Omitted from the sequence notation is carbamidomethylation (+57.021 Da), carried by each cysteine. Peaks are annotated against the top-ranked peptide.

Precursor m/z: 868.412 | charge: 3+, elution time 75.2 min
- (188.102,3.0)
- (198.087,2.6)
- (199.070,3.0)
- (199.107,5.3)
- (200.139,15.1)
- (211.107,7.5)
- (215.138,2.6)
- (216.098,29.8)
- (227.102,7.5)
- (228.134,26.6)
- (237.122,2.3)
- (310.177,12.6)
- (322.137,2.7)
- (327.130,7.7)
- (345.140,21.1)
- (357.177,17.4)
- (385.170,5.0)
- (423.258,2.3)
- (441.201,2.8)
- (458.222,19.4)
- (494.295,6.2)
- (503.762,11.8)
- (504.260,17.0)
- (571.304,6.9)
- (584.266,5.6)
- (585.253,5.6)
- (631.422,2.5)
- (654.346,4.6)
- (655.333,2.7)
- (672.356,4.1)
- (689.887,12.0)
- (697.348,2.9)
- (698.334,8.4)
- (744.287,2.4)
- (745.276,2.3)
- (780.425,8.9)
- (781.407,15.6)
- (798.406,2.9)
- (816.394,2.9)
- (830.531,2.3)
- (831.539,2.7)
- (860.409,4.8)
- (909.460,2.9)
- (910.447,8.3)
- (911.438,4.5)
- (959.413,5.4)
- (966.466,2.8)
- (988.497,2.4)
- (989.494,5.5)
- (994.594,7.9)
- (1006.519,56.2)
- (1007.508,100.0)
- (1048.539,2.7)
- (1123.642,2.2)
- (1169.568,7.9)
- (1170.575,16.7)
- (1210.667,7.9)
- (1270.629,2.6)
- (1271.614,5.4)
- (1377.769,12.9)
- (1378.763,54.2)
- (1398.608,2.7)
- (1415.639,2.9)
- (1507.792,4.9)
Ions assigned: [(310.18, "y2"), (423.26, "y3"), (494.30, "y4"), (781.41, "y7"), (910.45, "y8"), (1007.51, "y9"), (504.26, "y9++"), (1170.58, "y10"), (1271.61, "y11"), (216.10, "b2"), (345.14, "b3"), (458.22, "b4"), (571.30, "b5"), (672.36, "b6"), (816.39, "b8"), (989.49, "y9-H2O"), (198.09, "b2-H2O"), (199.07, "b2-NH3"), (327.13, "b3-H2O"), (441.20, "b4-NH3"), (654.35, "b6-H2O"), (655.33, "b6-NH3"), (798.41, "b8-H2O"), (1415.64, "b13-H2O"), (188.10, "a2"), (199.11, "int(PE-CO)"), (215.14, "int(LT)"), (227.10, "int(PE)"), (385.17, "int(PEGT)"), (585.25, "int(PEGTQ[+0.9840]A)")]
Potential peptides:
#1 NTEILTGSWSDQTYPEGTQ[+0.9840]AIYK (0.50)
#2 NTEILTGSWSDQTYPEGTQAIYK selected as M+1 (0.40)
Either deamidation, or the instrument picked a heavier isotope.
Source protein: Complement factor H (CFH, P08603); Precursor neutral mass: 2602.214 Da

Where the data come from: The sample was sourced from Homo sapiens. Sample details: material: depleted plasma; treatment: adalimumab; clinical group: axial spondyloarthritis, non-responder. Cleavage enzyme: trypsin. Spectrometer: Q Exactive HF.